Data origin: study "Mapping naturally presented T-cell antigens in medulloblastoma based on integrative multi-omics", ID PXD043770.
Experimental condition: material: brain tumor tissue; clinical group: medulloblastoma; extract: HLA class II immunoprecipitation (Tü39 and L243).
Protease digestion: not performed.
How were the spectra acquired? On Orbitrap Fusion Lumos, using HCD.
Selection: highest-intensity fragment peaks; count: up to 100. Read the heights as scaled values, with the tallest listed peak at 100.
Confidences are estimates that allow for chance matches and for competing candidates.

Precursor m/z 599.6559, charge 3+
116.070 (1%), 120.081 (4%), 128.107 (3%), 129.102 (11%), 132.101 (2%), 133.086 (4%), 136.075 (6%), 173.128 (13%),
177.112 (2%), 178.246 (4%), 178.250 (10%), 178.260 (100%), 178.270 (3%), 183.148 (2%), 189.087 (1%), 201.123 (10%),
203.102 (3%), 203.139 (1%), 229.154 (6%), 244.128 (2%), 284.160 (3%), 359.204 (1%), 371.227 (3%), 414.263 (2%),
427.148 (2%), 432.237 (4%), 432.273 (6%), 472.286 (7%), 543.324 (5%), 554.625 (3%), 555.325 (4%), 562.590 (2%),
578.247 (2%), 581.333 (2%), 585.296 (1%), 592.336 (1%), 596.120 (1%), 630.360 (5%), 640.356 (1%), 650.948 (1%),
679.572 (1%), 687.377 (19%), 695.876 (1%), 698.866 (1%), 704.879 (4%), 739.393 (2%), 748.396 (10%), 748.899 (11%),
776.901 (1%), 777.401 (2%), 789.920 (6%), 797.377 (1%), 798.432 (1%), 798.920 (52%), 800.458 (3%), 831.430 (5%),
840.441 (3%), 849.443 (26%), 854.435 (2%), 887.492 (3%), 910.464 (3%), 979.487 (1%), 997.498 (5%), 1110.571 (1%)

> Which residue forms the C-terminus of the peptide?
Serine (S).

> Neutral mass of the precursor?
That works out to 1795.946 Da: (m/z − 1.00728) × 3.

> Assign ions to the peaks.
- 798.920: y15(2+)
- 849.443: y16(2+)
- 687.377: y7
- 173.128: a2
- 748.899: y14(2+)+i
- 748.396: y14(2+)
- 201.123: b2
- 472.286: y4
- 136.075: immonium Y
- 789.920: y15-H2O(2+)
- 630.360: y6
- 543.324: y5
- 997.498: b9
- 704.879: y13(2+)
- 203.102: y2
- 800.458: y8
- 887.492: y9
- 840.441: y16-H2O(2+)
- 284.160: b3-H2O
- 910.464: b8
- 739.393: y14-H2O(2+)
- 189.087: internal TS
- 1110.571: b10
- 979.487: b9-H2O
- 359.204: y3
- 695.876: y13-H2O(2+)

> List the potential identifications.
VTTSTRTYSLGSALRPS
Match confidence: 99%
Lower-ranked matches: n/a

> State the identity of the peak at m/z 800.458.
That peak, m/z 800.458, is y8: the last 8 residues (LGSALRPS), charge 1+.

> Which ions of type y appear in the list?
y2, y3, y4, y5, y6, y7, y8, y9, y13, y14, y15 and y16.

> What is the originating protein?
Vimentin (VIM, P08670), residues 31 to 47.